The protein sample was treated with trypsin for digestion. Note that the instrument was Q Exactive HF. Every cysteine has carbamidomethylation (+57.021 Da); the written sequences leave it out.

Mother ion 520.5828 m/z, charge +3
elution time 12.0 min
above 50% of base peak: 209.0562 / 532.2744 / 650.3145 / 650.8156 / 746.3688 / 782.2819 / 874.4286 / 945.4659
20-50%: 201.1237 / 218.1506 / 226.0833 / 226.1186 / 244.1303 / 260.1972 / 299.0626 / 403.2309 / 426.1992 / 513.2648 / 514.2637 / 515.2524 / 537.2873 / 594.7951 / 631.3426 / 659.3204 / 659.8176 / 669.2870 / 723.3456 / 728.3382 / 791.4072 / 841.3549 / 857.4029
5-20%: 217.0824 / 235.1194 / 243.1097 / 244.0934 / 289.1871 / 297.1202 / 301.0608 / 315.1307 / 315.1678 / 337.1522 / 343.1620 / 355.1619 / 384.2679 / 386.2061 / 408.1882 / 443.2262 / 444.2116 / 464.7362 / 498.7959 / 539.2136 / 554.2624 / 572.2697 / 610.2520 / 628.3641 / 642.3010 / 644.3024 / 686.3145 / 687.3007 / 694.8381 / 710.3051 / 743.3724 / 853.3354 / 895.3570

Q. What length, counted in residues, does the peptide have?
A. It contains 15 residues.

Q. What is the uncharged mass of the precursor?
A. (m/z − 1.00728) × 3 = 1558.727 Da.

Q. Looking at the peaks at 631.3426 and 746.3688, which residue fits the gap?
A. The residue mass of aspartate (D) is 115.0269, which matches the gap of 115.0262.

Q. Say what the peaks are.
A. y2-NH3 201.1237; y2 218.1506; b3-NH3 226.0833; b3 243.1097; internal QD 244.0934; internal DK 244.1303; y3 289.1871; internal AQD 315.1307; internal DKA 315.1678; internal QDV 343.1620; y4-NH3 386.2061; y4 403.2309; internal DKAQ 443.2262; internal AEDK 444.2116; y5-H2O 514.2637; y5-NH3 515.2524; y5 532.2744; y10^2 537.2873; y11^2 594.7951; y6 631.3426; y12-H2O^2 650.3145; y12-H2O^2 13C 650.8156; y12^2 659.3204; y12^2 13C 659.8176; b7-NH3 669.2870; b7 686.3145; y13^2 694.8381; y14^2 723.3456; y7 746.3688; y8-NH3 857.4029; y8 874.4286; y9 945.4659

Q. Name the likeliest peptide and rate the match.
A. NGAEDKAQDVENAAK
Reliability: 99%

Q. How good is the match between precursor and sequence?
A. Theoretical m/z 520.5814; mass error +2.7 ppm.

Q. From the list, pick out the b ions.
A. b3 and b7.

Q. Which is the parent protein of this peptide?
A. 27 kDa hemolymph protein (P83632), residues 43 to 57; it is shared, with other genes numbering 1.